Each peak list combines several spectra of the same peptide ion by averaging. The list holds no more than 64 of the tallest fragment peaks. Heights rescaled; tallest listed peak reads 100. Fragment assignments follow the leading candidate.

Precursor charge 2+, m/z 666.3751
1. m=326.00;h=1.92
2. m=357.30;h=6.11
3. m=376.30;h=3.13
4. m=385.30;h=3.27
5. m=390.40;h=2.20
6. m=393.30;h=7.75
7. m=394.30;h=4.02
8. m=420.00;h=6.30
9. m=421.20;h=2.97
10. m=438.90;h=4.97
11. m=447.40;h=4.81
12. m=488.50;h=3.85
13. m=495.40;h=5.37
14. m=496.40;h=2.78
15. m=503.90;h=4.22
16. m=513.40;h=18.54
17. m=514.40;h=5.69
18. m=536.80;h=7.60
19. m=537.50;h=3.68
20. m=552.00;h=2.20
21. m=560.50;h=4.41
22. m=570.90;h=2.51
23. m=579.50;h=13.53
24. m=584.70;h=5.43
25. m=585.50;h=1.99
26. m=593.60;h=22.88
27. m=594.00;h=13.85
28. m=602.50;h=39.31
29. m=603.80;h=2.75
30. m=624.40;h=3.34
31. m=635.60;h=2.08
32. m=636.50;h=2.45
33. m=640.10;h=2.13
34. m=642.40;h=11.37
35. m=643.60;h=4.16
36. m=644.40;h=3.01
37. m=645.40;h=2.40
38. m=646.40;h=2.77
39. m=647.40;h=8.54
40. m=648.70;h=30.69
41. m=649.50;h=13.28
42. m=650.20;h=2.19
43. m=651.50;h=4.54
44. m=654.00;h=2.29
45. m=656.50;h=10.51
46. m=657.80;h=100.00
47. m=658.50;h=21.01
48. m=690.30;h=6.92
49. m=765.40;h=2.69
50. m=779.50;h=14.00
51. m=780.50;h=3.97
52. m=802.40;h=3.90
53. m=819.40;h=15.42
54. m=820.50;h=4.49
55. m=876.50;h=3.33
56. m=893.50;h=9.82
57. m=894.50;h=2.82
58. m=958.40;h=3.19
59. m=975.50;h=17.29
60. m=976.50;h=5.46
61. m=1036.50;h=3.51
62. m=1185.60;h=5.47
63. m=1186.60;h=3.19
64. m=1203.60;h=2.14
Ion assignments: 357.30 (y3), 513.40 (y4), 514.40 (y4 M+1), 593.60 (b10^2), 624.40 (y5-H2O), 642.40 (y5), 643.60 (y5 M+1), 657.80 (parent-H2O^2), 690.30 (b6), 779.50 (y6), 780.50 (y6 M+1), 802.40 (b7-NH3), 819.40 (b7), 820.50 (b7 M+1), 876.50 (y7-NH3), 893.50 (y7), 894.50 (y7 M+1), 958.40 (b8-NH3), 975.50 (b8), 976.50 (b8 M+1), 1185.60 (b10), 1186.60 (b10 M+1), 1203.60 (y10-NH3)
Top hit: Q[Gln->pyro-Glu]TLLNHERPIK (99%)
Intensity explained: 50%
Taxon: Rattus norvegicus
Order not fixed by the main ion series: Q1-L4, P9-I10

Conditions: This one is from Rattus norvegicus. Peptides were fragmented with CID. Fragment tolerance: 0.5 m/z.